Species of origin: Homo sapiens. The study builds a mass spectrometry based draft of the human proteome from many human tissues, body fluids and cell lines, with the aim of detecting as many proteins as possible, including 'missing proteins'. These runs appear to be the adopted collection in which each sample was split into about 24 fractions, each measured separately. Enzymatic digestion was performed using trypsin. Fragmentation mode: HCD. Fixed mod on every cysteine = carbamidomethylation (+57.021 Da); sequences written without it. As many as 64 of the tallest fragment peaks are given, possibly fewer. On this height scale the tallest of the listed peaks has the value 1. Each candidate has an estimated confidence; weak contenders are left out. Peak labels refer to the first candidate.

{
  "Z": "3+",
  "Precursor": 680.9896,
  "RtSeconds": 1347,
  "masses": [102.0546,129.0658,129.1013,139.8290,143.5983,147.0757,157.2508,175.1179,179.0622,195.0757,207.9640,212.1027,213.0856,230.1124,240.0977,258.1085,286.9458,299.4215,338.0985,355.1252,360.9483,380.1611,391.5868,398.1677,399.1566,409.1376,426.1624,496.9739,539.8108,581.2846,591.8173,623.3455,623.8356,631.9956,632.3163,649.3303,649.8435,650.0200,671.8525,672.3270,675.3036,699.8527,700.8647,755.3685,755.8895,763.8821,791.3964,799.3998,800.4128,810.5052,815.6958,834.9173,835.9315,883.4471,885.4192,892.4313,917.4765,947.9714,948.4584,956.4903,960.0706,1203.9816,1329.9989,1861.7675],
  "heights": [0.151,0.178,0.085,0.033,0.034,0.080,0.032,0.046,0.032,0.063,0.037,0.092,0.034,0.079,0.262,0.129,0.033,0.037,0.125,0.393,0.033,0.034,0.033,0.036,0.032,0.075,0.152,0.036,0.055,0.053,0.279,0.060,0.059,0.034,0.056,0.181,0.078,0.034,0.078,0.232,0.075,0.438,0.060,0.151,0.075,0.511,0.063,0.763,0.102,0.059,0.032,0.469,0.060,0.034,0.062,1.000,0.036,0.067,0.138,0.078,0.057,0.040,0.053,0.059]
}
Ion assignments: 175.1179 is y1 | 755.3685 is y6 | 591.8173 is y10(2+) | 649.3303 is y11(2+) | 699.8527 is y12(2+) | 763.8821 is y13(2+) | 799.3998 is y14(2+) | 834.9173 is y15(2+) | 892.4313 is y16(2+) | 258.1085 is b2 | 240.0977 is b2-H2O | 355.1252 is b3-H2O | 426.1624 is b4-H2O | 102.0546 is a1 | 230.1124 is a2
Candidates:
#1 EQDAAQTDGLRTTTSYQR (0.99)
PTMs: none
Elemental formula: C82H133N27O34
Theoretical neutral mass: 2039.9508 Da
Precursor mass error: -1.9 ppm
Matched intensity: 62%
Taxon: Homo sapiens
Neutral mass: 2039.947 Da
Order not shown by the fragments: E1-Q2, G9-T12, T13-Q17